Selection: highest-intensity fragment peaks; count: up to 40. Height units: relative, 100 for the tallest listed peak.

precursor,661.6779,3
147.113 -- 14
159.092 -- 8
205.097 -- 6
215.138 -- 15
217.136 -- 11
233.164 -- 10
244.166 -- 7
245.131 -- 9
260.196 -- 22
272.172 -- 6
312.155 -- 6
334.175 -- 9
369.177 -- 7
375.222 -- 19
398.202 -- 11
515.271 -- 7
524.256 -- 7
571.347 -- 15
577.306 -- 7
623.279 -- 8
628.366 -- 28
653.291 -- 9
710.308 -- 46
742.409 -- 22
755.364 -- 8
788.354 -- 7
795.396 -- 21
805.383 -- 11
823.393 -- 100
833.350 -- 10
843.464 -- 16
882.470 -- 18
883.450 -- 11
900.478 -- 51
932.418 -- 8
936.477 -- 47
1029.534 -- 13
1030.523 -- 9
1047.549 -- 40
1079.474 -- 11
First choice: LSHGEEGIIFGTNGPVDLK
Posterior probability: 99%
Theoretical neutral mass: 1982.0109 Da
Precursor mass error: +0.5 ppm
Species: Homo sapiens
Neutral mass: 1982.012 Da
Ion assignments: {"y1": 147.113, "int(FG)": 205.097, "y2": 260.196, "int(PVD)": 312.155, "int(GPVD)": 369.177, "y3": 375.222, "y10-H2O++": 515.271, "y5": 571.347, "y6": 628.366, "b6": 653.291, "b7": 710.308, "y7": 742.409, "b15++": 755.364, "a8": 795.396, "b8-H2O": 805.383, "b8": 823.393, "y8": 843.464, "y9-H2O": 882.470, "y9-NH3": 883.450, "y9": 900.478, "b9": 936.477, "y10-H2O": 1029.534, "y10-NH3": 1030.523, "y10": 1047.549}

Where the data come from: Material from Homo sapiens was analysed. Conditions of this sample: material: peripheral blood mononuclear cell nuclear extract; treatment: none (nuclear proteome); extract: nuclear extract, FASP digest; method: label-free, SAX fractionation; fraction: SAX pH 5. Frag. method: HCD.